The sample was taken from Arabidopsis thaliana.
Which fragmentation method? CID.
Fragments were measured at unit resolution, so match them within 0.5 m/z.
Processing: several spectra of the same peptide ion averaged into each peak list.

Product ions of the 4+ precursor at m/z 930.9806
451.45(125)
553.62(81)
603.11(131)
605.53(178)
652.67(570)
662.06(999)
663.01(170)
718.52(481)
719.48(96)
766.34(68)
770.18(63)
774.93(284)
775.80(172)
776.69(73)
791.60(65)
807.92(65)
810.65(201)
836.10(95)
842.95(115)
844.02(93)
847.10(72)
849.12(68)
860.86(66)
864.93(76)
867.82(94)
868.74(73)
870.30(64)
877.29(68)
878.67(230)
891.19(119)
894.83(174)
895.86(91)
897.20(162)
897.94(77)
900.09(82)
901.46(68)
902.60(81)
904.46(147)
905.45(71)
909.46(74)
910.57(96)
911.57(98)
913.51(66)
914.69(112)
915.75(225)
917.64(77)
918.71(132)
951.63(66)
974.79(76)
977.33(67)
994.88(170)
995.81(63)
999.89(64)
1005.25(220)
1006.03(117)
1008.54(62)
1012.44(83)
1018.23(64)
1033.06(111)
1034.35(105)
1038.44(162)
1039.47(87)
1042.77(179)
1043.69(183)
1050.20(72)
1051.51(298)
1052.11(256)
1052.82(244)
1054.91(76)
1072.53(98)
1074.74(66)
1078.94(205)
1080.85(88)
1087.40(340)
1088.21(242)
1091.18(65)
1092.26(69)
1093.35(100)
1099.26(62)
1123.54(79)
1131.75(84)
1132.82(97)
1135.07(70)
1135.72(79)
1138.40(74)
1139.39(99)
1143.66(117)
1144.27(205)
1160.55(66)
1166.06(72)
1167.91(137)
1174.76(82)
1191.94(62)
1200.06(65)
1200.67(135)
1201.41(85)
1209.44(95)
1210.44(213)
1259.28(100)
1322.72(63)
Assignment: [iTRAQ8plex]-ATSNIC[Carbamidomethyl]TAQALLANMTAM[Oxidation]YAVYHGPEGLK[iTRAQ8plex] (85%); alternatively [iTRAQ8plex]-ATSNIC[Carbamidomethyl]TAQALLANM[Oxidation]TAMYAVYHGPEGLK[iTRAQ8plex] (10%)
Mods: an iTRAQ 8-plex tag on the N-terminus, carbamidomethylation on C6, oxidation on M18 and an iTRAQ 8-plex tag on K29
Share of listed intensity explained: 30%
Organism: Arabidopsis thaliana
Residues the ladder does not order: A1-I5, T7-A8, Q9-A10, M15-T16, A17-A20, Y22-H23, G24-L28
Matched peaks, assuming the first: y1 (451.45), y6 (904.46), y9(2+) (652.67), y13(2+) (878.67), y15(2+) (994.88), y16(2+) (1051.51), y17(2+) (1087.40), y18(2+) (1143.66), b5 (791.60), b6 (951.63), b8 (1123.54), b10 (1322.72), b10(2+) (662.06), b11(2+) (718.52), b21(2+) (1259.28), y6 iso1 (905.45)